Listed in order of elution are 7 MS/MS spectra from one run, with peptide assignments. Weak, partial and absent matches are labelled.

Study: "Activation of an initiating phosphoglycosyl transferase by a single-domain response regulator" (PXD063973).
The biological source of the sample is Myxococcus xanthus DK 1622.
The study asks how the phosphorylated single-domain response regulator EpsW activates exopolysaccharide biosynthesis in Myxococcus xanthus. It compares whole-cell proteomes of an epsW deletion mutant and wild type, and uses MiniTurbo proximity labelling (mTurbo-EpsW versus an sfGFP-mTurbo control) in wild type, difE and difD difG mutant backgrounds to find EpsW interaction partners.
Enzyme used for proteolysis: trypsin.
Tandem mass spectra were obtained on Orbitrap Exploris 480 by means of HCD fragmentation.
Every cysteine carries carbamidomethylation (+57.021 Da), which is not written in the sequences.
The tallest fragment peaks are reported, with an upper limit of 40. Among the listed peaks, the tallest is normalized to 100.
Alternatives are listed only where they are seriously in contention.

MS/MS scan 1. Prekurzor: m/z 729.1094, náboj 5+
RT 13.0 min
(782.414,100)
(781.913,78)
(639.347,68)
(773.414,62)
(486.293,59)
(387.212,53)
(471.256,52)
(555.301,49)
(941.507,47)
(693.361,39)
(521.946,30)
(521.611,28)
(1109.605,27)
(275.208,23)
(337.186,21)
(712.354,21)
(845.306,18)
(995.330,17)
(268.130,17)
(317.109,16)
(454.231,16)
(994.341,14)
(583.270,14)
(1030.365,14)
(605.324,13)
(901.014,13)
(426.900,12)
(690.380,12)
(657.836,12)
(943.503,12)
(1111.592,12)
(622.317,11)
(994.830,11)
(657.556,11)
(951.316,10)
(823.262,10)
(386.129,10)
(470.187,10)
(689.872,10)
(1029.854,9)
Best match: not identified
Neutral mass: 3640.511 Da

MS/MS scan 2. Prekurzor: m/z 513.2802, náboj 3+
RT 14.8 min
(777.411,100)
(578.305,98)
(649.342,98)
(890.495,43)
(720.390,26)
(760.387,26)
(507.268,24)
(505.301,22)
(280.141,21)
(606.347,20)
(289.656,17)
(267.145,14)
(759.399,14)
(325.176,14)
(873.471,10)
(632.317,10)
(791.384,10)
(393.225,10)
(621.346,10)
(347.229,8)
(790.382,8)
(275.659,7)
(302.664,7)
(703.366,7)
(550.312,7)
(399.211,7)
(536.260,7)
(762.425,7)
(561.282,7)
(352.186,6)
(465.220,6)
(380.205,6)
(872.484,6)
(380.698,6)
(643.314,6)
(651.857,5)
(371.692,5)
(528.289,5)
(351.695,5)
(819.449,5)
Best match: no peptide assigned
Neutral mass: 1536.819 Da

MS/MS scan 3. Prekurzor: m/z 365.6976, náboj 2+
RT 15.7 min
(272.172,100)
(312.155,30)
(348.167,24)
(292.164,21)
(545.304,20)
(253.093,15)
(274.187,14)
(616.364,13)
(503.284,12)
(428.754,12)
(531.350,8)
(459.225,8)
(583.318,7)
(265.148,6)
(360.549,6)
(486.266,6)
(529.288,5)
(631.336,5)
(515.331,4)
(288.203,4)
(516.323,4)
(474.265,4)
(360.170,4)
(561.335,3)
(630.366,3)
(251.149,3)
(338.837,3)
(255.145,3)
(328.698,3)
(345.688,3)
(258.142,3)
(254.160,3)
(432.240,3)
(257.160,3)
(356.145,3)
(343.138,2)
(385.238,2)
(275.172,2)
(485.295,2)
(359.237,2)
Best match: no peptide assigned
Neutral mass: 729.381 Da

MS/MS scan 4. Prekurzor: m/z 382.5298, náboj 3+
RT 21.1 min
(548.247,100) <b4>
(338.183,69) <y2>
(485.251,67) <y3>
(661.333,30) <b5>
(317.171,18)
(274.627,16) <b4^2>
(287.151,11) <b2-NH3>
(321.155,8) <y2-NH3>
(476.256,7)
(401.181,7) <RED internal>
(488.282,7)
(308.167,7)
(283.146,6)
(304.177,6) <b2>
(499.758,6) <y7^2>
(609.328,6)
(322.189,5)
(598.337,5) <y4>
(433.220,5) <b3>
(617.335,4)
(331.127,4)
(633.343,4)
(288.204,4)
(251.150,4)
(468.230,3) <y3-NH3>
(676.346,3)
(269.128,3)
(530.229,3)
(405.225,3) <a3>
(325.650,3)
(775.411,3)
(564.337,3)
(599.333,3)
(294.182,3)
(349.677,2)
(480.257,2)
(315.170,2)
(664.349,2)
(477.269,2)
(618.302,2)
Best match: FREDLFYR
How sure: probable
Chemical formula: C54H76N14O14; Calculated mass: 1144.5665 Da; Precursor mass error: +0.9 ppm; Share of listed intensity explained: 75%; Backbone bonds with an ion: 6 of 7; Neutral mass: 1144.568 Da

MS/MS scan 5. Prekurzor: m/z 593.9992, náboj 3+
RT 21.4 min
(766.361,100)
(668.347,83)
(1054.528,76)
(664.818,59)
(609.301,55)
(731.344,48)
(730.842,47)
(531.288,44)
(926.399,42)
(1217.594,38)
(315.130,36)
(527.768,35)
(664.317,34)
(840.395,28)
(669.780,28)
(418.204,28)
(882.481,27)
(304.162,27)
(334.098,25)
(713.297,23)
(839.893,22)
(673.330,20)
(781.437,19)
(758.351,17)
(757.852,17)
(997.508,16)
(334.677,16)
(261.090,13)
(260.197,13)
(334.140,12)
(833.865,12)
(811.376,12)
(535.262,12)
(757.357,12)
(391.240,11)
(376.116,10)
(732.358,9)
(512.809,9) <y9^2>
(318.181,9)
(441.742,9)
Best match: LIEESPSPALTPELRK
How sure: uncertain
Neutral mass: 1778.976 Da
Probably co-isolated: MEDFESSWR (2+, m/z 593.74): b2 261.090, b3 376.116, y4 535.262, y6 811.376, y7 926.399

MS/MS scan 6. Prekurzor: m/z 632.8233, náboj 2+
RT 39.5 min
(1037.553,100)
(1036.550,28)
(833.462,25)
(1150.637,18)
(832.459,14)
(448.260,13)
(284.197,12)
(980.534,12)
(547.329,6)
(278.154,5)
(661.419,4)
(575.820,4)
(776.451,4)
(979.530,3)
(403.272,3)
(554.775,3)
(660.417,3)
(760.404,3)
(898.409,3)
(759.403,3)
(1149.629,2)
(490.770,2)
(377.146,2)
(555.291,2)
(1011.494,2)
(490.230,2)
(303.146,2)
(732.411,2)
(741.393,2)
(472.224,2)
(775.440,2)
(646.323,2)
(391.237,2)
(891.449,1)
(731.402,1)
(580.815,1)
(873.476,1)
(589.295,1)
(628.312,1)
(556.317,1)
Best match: unidentified
Neutral mass: 1263.632 Da
Some peaks fit a peptide that may have been co-isolated: ILGFGDIVGLMK (2+, m/z 631.86): y2 278.154, b3 284.197, y3 391.237, y4 448.260, y5 547.329, y7 775.440, y8 832.459, y9 979.530, y10 1036.550, y11 1149.629

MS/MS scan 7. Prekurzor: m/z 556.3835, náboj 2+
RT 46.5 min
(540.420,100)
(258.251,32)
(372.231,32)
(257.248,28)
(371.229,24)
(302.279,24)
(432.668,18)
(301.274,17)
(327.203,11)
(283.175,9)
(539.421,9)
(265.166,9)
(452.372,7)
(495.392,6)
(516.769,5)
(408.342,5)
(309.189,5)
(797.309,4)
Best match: none found
Neutral mass: 1110.752 Da